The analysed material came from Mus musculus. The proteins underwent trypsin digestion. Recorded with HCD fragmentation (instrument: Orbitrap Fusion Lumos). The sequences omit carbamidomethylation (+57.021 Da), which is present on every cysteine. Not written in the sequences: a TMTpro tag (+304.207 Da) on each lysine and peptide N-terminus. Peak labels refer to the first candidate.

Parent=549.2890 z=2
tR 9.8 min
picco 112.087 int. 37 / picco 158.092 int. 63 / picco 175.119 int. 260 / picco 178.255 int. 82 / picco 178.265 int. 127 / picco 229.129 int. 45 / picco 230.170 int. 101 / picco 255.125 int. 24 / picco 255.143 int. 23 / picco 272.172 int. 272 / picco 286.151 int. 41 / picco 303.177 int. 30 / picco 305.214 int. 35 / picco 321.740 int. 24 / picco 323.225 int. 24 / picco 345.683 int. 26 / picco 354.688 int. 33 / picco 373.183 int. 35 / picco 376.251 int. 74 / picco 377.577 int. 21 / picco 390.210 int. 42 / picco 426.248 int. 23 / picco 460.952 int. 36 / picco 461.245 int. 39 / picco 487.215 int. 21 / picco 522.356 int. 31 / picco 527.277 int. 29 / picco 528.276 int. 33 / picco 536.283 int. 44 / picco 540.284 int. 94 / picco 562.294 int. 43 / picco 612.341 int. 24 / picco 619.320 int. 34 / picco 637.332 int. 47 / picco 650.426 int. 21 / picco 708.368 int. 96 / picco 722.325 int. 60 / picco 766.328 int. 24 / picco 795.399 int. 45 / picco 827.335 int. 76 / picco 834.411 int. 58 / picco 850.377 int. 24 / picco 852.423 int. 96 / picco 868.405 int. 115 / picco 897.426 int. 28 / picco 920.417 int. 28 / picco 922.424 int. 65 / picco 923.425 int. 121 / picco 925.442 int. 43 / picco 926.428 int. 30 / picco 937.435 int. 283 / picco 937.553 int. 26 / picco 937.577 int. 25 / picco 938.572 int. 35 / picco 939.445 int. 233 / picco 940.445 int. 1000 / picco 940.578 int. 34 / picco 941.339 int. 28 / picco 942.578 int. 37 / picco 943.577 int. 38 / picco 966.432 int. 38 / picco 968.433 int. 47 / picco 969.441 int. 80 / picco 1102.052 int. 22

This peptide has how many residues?
Length: 8 residues.

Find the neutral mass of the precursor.
1096.563 Da, i.e. (m/z − 1.00728) × 2.

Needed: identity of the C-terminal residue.
Arginine, R.

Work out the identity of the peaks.
m/z 175.119: y1 +R
m/z 303.177: y3 +GA
m/z 390.210: y4 +S
m/z 461.245: y5 +A
m/z 562.294: y6 +T
m/z 722.325: y7 +C
m/z 376.251: b1 +A
m/z 536.283: b2 +C
m/z 637.332: b3 +T
m/z 708.368: b4 +A
m/z 795.399: b5 +S
m/z 852.423: b6 +G
m/z 158.092: y1-NH3
m/z 229.129: y2-NH3
m/z 286.151: y3-NH3
m/z 373.183: y4-NH3
m/z 619.320: b3-H2O
m/z 834.411: b6-H2O
m/z 540.284: p-H2O++
m/z 112.087: imm(R-NH3)
m/z 305.214: intact tag

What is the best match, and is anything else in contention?
ACTASGAR
How sure: high, 99%
Not ruled out: none

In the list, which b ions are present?
b1, b2, b3, b4, b5 and b6.

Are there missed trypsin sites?
None were missed.

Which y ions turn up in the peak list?
y1, y3, y4, y5, y6 and y7.